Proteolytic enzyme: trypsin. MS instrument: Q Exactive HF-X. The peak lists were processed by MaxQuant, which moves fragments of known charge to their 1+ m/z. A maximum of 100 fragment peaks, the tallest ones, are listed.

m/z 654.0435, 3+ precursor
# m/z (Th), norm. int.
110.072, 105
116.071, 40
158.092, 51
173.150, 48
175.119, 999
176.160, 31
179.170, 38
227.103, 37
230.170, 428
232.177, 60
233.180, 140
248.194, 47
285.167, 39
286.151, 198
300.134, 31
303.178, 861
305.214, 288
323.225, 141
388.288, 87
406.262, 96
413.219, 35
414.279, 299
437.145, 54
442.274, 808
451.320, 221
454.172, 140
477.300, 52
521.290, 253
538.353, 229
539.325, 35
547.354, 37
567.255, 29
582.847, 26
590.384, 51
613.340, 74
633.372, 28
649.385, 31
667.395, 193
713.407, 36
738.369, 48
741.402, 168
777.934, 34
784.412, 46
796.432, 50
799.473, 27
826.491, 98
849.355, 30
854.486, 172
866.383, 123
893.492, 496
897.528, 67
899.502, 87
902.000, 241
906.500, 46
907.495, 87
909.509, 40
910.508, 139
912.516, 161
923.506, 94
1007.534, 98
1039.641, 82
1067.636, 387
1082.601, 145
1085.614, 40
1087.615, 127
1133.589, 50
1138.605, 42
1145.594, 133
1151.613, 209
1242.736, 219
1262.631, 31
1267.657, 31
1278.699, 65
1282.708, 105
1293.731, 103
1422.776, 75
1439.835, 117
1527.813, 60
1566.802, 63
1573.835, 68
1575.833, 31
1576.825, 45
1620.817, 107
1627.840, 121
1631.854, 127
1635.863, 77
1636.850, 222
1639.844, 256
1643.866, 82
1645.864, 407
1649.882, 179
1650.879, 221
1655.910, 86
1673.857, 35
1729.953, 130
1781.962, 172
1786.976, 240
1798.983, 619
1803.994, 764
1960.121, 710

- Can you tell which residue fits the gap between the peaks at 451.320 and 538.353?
  The match is serine (S): gap 87.033, residue mass 87.032.

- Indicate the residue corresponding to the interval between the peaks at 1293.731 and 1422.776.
  A gap of 129.045 fits glutamate (E), residue mass 129.043.

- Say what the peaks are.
  1960.121 precursor | 893.492 y5 | 1067.636 b4 | 305.214 cleaved tag | 521.290 b2 | 538.353 y2 | 451.320 y1 | 667.395 y3 | 1439.835 y7 | 1293.731 b6 | 1007.534 y6 | 406.262 b1 | 1039.641 a4 | 1422.776 b7 | 477.300 b3^2 | 796.432 y4 | 777.934 y8^2 | 649.385 y3-18 | 582.847 b5^2

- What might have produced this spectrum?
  {"[TMTpro]-TDK[TMTpro]NPEESK[TMTpro]": "99%"}

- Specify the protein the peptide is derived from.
  Lymphatic vessel endothelial hyaluronic acid receptor 1 (LYVE1, Q9Y5Y7), residues 300 to 308.

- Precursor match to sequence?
  We calculate m/z 654.0438, so the error is -0.4 ppm.

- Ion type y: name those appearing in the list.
  y1, y2, y3, y4, y5, y6, y7 and y8.

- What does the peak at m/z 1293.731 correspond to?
  At m/z 1293.731 the ion is b6, which denotes the first 6 residues (TDKNPE), charge 1+.